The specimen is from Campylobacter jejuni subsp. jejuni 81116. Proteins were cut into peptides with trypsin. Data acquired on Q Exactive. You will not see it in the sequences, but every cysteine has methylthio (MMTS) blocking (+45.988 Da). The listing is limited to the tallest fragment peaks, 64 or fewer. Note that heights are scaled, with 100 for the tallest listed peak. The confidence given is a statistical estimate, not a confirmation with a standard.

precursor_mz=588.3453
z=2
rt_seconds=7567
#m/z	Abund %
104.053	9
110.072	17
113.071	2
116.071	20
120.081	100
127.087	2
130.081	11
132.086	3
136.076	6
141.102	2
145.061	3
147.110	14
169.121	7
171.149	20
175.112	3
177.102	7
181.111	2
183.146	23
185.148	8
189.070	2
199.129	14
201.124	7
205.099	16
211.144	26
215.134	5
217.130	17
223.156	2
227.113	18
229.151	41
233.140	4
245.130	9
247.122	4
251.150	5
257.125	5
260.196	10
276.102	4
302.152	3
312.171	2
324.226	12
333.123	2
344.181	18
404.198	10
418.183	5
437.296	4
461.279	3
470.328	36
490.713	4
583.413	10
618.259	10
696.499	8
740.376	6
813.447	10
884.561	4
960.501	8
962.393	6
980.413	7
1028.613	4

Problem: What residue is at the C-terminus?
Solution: K (lysine).

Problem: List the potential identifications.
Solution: FGSGMILPLIK
Estimated confidence: 99%

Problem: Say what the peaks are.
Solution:
| m/z | ion |
|---|---|
| 104.053 | imm(M) |
| 120.081 | imm(F) |
| 177.102 | a2 |
| 205.099 | b2 |
| 260.196 | y2 |
| 276.102 | int(SGM) |
| 302.152 | int(GMI) |
| 324.226 | int(ILP) |
| 333.123 | int(GSGM) |
| 470.328 | y4 |
| 583.413 | y5 |
| 696.499 | y6 |
| 884.561 | y8 |
| 1028.613 | y10 |

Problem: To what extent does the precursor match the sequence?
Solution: Referenced to the computed m/z of 588.3465, the error is -2.0 ppm.

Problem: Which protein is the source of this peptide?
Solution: Molybdopterin molybdenumtransferase (F0J77_04325, A0A5T0IT63), residues 351 to 361 (not unique: other genes encoding it, 29).

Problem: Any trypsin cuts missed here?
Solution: No missed sites.

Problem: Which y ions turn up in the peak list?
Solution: y2, y4, y5, y6, y8 and y10.